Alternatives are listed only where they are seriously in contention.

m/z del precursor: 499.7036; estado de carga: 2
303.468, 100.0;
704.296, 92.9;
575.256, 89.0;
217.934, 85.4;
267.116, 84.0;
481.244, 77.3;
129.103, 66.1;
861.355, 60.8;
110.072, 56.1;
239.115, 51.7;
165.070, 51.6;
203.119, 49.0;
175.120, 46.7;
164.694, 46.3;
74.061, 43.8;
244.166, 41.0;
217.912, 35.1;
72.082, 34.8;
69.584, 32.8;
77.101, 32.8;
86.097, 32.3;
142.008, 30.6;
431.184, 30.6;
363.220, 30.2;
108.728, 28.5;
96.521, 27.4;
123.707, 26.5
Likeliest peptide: M[+15.9949]FEGNNDR (90%)
Molecular formula: C39H59N13O16S | Calculated monoisotopic mass: 997.3923 Da | Mass error: +0.3 ppm | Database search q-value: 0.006 | Protein's organism: Drosophila melanogaster | Order taken from the database: M1-F2, G4-D7
Identified fragments: 175.120 [y1]; 267.116 [a2]; 575.256 [y5]; 704.296 [y6]

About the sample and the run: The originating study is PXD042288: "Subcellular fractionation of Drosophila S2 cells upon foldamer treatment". Material from Drosophila melanogaster was analysed. Conditions of this sample: material: cultured cells; medium: Schneider's Drosophila medium; time: 48 h. Protease for the digest: trypsin. Instrument: Q Exactive HF, HCD.